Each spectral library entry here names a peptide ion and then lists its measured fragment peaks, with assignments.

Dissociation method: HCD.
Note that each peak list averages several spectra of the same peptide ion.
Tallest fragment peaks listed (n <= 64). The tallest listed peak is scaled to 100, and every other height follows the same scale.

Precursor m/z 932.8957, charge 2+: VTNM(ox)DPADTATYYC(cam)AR
136.076	55	imm(Y)
141.102	27	internal PA-CO
153.066	17	?
158.092	17	y1-NH3
169.097	38	internal PA
170.092	18	?
173.092	9	internal TA
173.128	23	a2
175.119	77	y1
181.060	63	?
181.097	20	?
183.112	31	b2-H2O
198.087	43	internal TN-H2O
199.071	18	internal DT-H2O
201.123	16	b2
204.080	19	internal C(cam)A-CO
216.098	39	internal TN
217.082	10	internal DT
226.082	16	?
232.074	23	internal C(cam)A
237.123	15	internal TY-CO
245.059	21	?
246.156	30	y2
256.129	10	?
262.085	47	internal NM(ox)
263.069	41	internal M(ox)D
265.118	21	internal TY
270.107	17	?
279.061	38	?
281.123	15	?
284.124	100	internal DPA
296.086	32	?
297.154	34	b3-H2O
299.137	23	?
304.129	9	?
313.114	26	?
315.166	18	b3
318.146	15	?
324.100	21	internal YC(cam)
325.151	17	?
343.058	33	?
360.086	8	?
367.158	29	?
371.154	18	?
377.111	36	internal NM(ox)D
379.123	17	?
385.172	18	internal PADT
389.161	48	y3-NH3
397.132	30	?
406.185	36	y3
438.198	20	?
539.246	17	?
552.223	21	y4-NH3
569.249	50	y4
732.315	34	y5
833.352	34	y6
904.396	31	y7
961.411	14	?
962.425	18	?
1005.443	85	y8
1103.461	16	?
1120.470	18	y9
1121.480	20	y9 13C
1288.559	68	y11
Probability: 0.99

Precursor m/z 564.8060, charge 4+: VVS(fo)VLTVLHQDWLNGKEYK
141.102	3	?
147.112	5	y1
159.091	21	imm(W)
169.096	27	?
171.148	100	a2
173.128	6	internal TV-CO
185.163	3	?
187.107	31	internal VS(fo)-CO
197.128	4	?
199.144	25	b2
201.123	6	internal TV
215.101	6	internal VS(fo)
244.093	3	internal QD
251.149	16	internal LH
266.124	5	internal HQ
268.164	19	?
296.195	5	?
300.166	4	internal WL
310.174	39	y2
314.170	4	b3
381.152	4	internal HQD
393.210	19	?
411.219	12	?
421.208	6	y3-H2O
439.220	3	y3
451.265	5	internal TVLH
494.236	3	internal LHQD
592.274	4	?
615.661	4	?
624.334	20	y5
694.350	4	?
709.347	21	y11^2
709.845	27	y11^2 13C
711.857	6	?
721.354	6	y6-NH3
738.377	22	y6
758.897	4	?
759.038	4	?
765.886	6	y12^2
766.385	11	?
766.891	17	?
815.407	4	y13^2
815.914	12	?
851.458	6	y7
857.443	4	y14-NH3^2
857.931	12	?
865.941	29	y14^2
866.444	34	y14^2 13C
922.477	6	y15^2
922.990	20	?
1030.035	5	?
1037.540	5	y8
1043.506	5	?
1107.593	4	?
1135.523	4	y9-NH3
1152.580	7	y9
1153.573	12	?
1154.556	5	?
1161.960	4	?
1208.552	4	?
1264.606	5	?
1280.615	7	y10
1418.672	5	?
1427.131	4	?
Probability: 0.95

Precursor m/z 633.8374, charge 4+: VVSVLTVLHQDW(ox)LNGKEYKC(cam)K
187.107	100	internal VS
199.143	95	b2
201.123	7	internal TV
215.138	16	internal LT
268.164	33	b3-H2O
286.175	23	b3
296.195	23	?
300.190	18	internal SVL
307.142	41	y2
367.233	7	b4-H2O
381.150	16	internal HQD
383.228	24	?
401.236	17	internal SVLT
464.284	9	?
482.297	31	?
574.607	16	y13^3
598.297	10	y4
662.331	43	y10-H2O^2
662.825	44	y10-NH3^2
671.335	16	y10^2
679.005	26	y16^3
679.341	35	y16^3 13C
681.031	22	?
694.348	7	?
711.028	7	?
711.691	21	?
716.698	38	y17^3
717.030	65	y17^3 13C
727.341	21	y5
728.354	7	y5 13C
728.842	15	y11^2
743.400	21	?
744.055	8	?
750.053	8	?
772.389	7	?
772.734	15	?
773.059	24	?
778.735	64	y19^3
792.874	7	y12^2
793.377	17	?
807.428	18	?
807.896	9	?
812.088	8	?
852.898	9	y13-NH3^2
861.398	56	y13^2
862.927	7	?
864.940	15	?
908.935	8	y14-H2O^2
909.937	8	?
912.457	18	y7
917.946	40	y14^2
965.000	16	?
967.471	36	y15^2
993.532	33	?
1009.490	27	?
1018.003	41	y16^2
1018.510	68	y16^2 13C
1019.497	8	?
1022.053	8	?
1026.493	17	y8
1066.050	17	?
1074.548	33	y17^2
1075.050	49	y17^2 13C
1341.680	7	?
Probability: 0.99